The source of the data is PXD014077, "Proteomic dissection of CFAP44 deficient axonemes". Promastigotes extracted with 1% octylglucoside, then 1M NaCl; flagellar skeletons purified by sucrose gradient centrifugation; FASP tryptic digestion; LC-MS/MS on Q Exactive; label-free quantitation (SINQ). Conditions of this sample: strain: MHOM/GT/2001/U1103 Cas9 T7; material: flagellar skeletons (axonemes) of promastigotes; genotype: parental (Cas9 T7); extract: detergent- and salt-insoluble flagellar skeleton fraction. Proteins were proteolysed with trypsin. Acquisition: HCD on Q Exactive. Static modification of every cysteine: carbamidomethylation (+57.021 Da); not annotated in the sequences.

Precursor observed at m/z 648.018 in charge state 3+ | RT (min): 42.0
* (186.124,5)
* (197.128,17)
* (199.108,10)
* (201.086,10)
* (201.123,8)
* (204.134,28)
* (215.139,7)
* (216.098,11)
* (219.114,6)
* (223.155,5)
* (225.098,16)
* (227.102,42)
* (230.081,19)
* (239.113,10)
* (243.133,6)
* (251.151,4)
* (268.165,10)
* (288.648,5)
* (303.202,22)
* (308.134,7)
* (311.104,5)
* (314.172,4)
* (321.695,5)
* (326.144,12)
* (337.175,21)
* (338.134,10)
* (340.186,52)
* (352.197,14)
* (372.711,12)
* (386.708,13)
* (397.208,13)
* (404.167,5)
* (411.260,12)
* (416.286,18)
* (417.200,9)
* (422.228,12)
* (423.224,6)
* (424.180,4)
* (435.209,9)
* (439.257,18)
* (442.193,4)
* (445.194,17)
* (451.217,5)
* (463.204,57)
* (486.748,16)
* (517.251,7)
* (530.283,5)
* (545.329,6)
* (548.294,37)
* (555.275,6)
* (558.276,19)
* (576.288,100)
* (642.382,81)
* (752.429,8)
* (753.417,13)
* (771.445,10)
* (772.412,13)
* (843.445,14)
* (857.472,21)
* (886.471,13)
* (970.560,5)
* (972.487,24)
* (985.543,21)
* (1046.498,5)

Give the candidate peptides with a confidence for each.
SHTHIPVAELSQPELVGK
Probability: 0.99
Other possibilities: none

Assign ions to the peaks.
* 204.134 = y2
* 303.202 = y3
* 416.286 = y4
* 545.329 = y5
* 642.382 = y6
* 321.695 = y6++
* 857.472 = y8
* 970.560 = y9
* 225.098 = b2
* 326.144 = b3
* 463.204 = b4
* 576.288 = b5
* 288.648 = b5++
* 337.175 = b6++
* 772.412 = b7
* 386.708 = b7++
* 843.445 = b8
* 422.228 = b8++
* 972.487 = b9
* 486.748 = b9++
* 186.124 = y2-H2O
* 752.429 = y7-H2O
* 753.417 = y7-NH3
* 308.134 = b3-H2O
* 445.194 = b4-H2O
* 558.276 = b5-H2O
* 435.209 = a4
* 548.294 = a5
* 197.128 = PV internal
* 199.108 = PE-CO internal
* 201.086 = AE internal
* 201.123 = LS internal
* 215.139 = EL-CO internal
* 216.098 = SQ internal
* 223.155 = HI-CO internal
* 227.102 = PE internal
* 239.113 = HT internal
* 243.133 = EL internal
* 251.151 = HI internal
* 268.165 = PVA internal
* 314.172 = AEL internal
* 340.186 = PEL internal
* 352.197 = THI internal
* 397.208 = PVAE internal
* 439.257 = PELV internal
* 442.193 = SQPE internal